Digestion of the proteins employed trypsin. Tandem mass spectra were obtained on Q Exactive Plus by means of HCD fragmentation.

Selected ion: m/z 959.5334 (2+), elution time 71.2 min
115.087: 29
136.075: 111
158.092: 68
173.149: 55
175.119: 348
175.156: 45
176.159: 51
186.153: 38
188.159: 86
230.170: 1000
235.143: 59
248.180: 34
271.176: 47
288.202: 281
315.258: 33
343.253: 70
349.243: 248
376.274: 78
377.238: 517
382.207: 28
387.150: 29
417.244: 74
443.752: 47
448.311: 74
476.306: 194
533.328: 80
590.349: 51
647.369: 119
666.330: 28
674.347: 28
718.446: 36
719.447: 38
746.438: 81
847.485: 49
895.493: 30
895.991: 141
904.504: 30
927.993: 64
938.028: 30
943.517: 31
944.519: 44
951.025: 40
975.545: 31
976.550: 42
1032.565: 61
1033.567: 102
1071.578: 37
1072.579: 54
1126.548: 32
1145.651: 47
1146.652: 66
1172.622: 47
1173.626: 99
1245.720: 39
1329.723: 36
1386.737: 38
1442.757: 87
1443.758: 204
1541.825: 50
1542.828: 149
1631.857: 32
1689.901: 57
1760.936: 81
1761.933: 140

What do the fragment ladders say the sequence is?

Precursor at m/z 959.5334 and 2+, hence neutral mass 1917.052 Da.

y series, reading in from the C-terminus, initial value water plus a proton (19.018):
y1 175.119: +156.101 = R
y2 288.202: +113.083 = L/I
y3 417.244: +129.042 = E
y5 674.347: +257.103 = a gap consistent with A + W, or C(+57.02) + P, or E + Q
y 943.517: +269.170 = a gap consistent with L/I + R
y 1071.578: +128.061 = a gap consistent with Q, or A + G
y 1172.622: +101.044 = T
y 1442.757: +270.135 = a gap consistent with N + R
y 1541.825: +99.068 = V
Beyond the last y ion, up to the whole peptide (MH+): 376.23 = F with the terminal +229.16

The b ladder begins at 1.007 (a proton) and is read from the N-terminus:
b1 377.238: +376.231 = F with the terminal +229.16
b2 476.306: +99.068 = V
b3 533.328: +57.022 = G
b4 590.349: +57.021 = G
b5 647.369: +57.020 = G
b6 746.438: +99.069 = V
b7 847.485: +101.047 = T
b8 904.504: +57.019 = G
b9 975.545: +71.041 = A
b10 1032.565: +57.020 = G
b11 1145.651: +113.086 = L/I

Between the cleavages of b 1145.651 and y 674.347, by the precursor mass: 99.07 = V

Combined: [TMT6plex]-FVGGGVTGAGLV[gap 257.103]ELR. These steps give only the mass of each gap. Read L as L or I.

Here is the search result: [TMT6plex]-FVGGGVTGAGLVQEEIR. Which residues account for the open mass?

Gap 257.103 -> QE (257.101)
Calculated mass 1917.052 Da; observed 1917.052 Da.

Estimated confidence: 99%
Fragment matches:
ion	m/z
y1-17	158.092
y1	175.119
cleaved tag	230.170
y2-17	271.176
y2	288.202
a1	349.243
b1	377.238
QEE internal	387.150
y3	417.244
a2	448.311
b2	476.306
b3	533.328
b4	590.349
b5	647.369
y5	674.347
a6	718.446
b6	746.438
b7	847.485
b8	904.504
y8	943.517
prec-17^2	951.025
b9	975.545
b10	1032.565
y10	1071.578
b11	1145.651
b11 isotope	1146.652
y11	1172.622
y15	1442.757
y16	1541.825